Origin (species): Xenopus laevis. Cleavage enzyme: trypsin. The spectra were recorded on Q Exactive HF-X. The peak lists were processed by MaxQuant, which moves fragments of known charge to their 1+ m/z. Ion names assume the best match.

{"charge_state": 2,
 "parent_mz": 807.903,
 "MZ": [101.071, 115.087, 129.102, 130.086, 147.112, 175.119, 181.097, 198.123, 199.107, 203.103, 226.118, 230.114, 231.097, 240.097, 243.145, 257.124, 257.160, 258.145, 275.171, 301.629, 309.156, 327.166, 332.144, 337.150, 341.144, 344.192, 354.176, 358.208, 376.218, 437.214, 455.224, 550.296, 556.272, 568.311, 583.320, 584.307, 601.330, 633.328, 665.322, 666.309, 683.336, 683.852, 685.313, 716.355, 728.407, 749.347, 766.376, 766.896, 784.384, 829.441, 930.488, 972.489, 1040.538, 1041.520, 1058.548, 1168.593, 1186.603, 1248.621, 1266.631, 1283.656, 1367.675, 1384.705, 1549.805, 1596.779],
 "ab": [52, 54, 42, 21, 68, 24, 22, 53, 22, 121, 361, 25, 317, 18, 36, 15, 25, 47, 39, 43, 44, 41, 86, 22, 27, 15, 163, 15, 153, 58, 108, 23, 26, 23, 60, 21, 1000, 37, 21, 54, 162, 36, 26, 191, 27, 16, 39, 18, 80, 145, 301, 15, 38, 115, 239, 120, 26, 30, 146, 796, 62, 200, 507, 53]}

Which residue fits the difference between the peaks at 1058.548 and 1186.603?
Delta = 128.055; match: glutamine (Q) (residue mass 128.059).

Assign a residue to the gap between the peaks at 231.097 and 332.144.
Difference 101.047, in line with threonine (T) (residue mass 101.048).

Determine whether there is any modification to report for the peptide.
No, none to report.

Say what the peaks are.
147.112 (y1); 275.171 (y2); 376.218 (y3); 601.330 (y5); 716.355 (y6); 829.441 (y7); 930.488 (y8); 1058.548 (y9); 1186.603 (y10); 1283.656 (y11); 1384.705 (y12); 231.097 (b2); 332.144 (b3); 685.313 (b6); 129.102 (y1-H2O); 130.086 (y1-NH3); 257.160 (y2-H2O); 258.145 (y2-NH3); 358.208 (y3-H2O); 583.320 (y5-H2O); 584.307 (y5-NH3); 1040.538 (y9-H2O); 1041.520 (y9-NH3); 1168.593 (y10-H2O); 1266.631 (y11-NH3); 633.328 (y11-H2O²⁺); 1367.675 (y12-NH3); 683.852 (y12-H2O²⁺); 203.103 (a2); 181.097 (internal TP-H2O); 198.123 (internal PQ-CO); 199.107 (internal TP); 226.118 (internal PQ); 230.114 (internal QT); 257.124 (internal QQ); 309.156 (internal TPQ-H2O); 327.166 (internal TPQ); 341.144 (internal DPQ); 354.176 (internal PQQ); 455.224 (internal TPQQ); 568.311 (internal PQQTI); 683.336 (internal PQQTID); 101.071 (imm Q)

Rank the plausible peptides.
TETPQQTIDPQTQK - firm

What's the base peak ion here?
m/z 601.330 is assigned as y5, that is, the last 5 residues (PQTQK), charge 1+.

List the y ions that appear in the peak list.
y1, y2, y3, y5, y6, y7, y8, y9, y10, y11 and y12.

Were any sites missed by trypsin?
No, none.

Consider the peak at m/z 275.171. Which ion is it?
The peak at m/z 275.171 comes from y2, that is, the last 2 residues (QK), charge 1+.